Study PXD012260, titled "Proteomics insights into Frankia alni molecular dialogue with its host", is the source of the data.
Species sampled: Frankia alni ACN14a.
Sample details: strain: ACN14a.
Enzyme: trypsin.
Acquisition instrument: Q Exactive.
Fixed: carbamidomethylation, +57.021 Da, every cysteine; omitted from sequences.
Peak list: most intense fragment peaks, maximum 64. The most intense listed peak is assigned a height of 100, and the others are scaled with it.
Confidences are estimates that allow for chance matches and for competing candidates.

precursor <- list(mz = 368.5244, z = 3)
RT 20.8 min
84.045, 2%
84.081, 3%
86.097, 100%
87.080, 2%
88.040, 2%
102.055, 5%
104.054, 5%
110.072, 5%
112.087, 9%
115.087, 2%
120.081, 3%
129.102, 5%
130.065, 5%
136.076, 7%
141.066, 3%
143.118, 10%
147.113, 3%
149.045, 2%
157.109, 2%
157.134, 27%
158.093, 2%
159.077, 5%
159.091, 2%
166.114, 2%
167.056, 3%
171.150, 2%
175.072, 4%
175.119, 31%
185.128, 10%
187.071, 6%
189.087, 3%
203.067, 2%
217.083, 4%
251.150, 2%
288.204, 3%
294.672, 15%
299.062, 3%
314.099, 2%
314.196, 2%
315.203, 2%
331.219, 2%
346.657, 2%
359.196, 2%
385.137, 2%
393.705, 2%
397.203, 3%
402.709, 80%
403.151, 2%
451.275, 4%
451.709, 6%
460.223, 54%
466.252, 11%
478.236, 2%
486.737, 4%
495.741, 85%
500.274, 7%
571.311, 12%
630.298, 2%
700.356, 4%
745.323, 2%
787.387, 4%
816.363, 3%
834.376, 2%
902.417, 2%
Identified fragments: y1 (175.119) | y2 (331.219) | y2^2 (166.114) | y4^2 (294.672) | y5^2 (359.196) | y6^2 (402.709) | y7^2 (460.223) | y8^2 (495.741) | b2 (185.128) | y1-H2O (157.109) | y1-NH3 (158.093) | y2-NH3 (314.196) | y3-NH3 (500.274) | y4-NH3 (571.311) | y5-NH3 (700.356) | y6-NH3 (787.387) | y6-H2O^2 (393.705) | y7-NH3 (902.417) | y7-NH3^2 (451.709) | y8-H2O^2 (486.737) | a2 (157.134) | internal AD-CO (159.077) | internal DS-CO (175.072) | internal AD (187.071) | internal SE-CO (189.087) | internal DS (203.067) | internal SE (217.083) | immonium E-H2O (84.045) | immonium L/I (86.097) | immonium D (88.040) | immonium E (102.055) | immonium R-NH3 (112.087) | immonium W (159.091)
Best candidate: LADSEAWRR
Posterior probability: 0.99
Mods: none
Elemental formula: C47H74N16O15
Mass error: -0.5 ppm
Matched intensity: 83%
Backbone bonds with an ion: 7 of 8
Source protein: N-acetyl-gamma-glutamyl-phosphate reductase (argC, Q0RFA6)
Taxon: Frankia alni
Precursor neutral mass: 1102.551 Da
Order taken from the database: A6-W7